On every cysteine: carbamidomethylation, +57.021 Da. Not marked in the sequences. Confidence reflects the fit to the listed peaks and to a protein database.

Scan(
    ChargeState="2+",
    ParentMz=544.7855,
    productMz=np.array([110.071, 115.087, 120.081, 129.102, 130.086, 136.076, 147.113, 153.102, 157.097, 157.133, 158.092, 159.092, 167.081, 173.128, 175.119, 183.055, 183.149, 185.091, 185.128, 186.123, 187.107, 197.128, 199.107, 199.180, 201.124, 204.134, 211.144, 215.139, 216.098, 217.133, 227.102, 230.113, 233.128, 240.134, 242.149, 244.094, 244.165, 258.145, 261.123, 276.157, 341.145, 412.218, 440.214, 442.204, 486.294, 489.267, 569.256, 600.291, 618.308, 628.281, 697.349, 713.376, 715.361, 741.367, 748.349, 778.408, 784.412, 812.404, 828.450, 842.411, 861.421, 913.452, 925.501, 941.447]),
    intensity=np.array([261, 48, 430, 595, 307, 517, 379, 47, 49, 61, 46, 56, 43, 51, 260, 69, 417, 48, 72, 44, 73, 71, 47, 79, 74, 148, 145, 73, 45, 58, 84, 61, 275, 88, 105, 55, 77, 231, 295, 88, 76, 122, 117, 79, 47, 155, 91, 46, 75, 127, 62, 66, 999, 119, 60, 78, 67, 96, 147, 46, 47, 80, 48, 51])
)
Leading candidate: YPLPEGGVEK - near certain, 99%
Intensity explained: 59%
Bonds covered: 7 of 9
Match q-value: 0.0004
Neutral mass: 1087.556 Da
Order not shown by the fragments: G6-V8
Annotated peaks: 129.102 y1-H2O; 130.086 y1-NH3; 136.076 Y immonium; 147.113 y1; 157.097 internal GV; 183.149 internal PL-CO; 199.107 internal PE-CO; 211.144 internal PL; 227.102 internal PE; 233.128 a2; 244.094 internal EGG; 258.145 y2-H2O; 261.123 b2; 276.157 y2; 341.145 internal PEGG; 440.214 internal PEGGV; 489.267 y5; 569.256 internal PEGGVE; 618.308 y6; 697.349 y7-H2O; 715.361 y7; 828.450 y8; 925.501 y9

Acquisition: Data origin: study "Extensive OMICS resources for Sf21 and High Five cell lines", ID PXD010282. Organisms in this study: Spodoptera frugiperda and Trichoplusia ni. Sample conditions: strain: Sf21; material: cells; extract: tryptic peptides, high pH reversed-phase prefractionated; method: MaxQuant Andromeda peak list, HCD FTMS. Protease: trypsin. Fragment m/z values are singly charged equivalents where a charge could be assigned, and as recorded otherwise.